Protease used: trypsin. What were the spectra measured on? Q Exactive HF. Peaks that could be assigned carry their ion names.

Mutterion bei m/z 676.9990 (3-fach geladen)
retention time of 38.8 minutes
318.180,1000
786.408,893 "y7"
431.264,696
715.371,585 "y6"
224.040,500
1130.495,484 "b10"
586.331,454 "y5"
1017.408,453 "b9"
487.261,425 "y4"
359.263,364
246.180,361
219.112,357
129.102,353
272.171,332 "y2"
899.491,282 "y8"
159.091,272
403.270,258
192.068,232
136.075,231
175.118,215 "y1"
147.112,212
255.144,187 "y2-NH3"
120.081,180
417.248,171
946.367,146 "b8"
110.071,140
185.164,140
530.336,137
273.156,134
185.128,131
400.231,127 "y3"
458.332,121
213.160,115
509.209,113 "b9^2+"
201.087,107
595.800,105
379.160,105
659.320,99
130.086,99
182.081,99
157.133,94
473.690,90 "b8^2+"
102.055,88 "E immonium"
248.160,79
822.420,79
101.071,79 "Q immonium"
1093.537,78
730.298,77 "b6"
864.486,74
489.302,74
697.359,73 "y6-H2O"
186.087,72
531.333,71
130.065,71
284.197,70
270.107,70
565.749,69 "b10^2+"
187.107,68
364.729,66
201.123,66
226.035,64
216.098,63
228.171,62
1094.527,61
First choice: KDNDEQTDALLAEVSQPR
Confidence in the match: firm
Lower-ranked matches: -
Modified residues: none
Chemical formula: C83H137N25O34
Theoretical neutral mass: 2027.9760 Da
Error: -0.4 ppm
Bonds covered: 11 of 17
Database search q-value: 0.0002
Observed mass: 2027.975 Da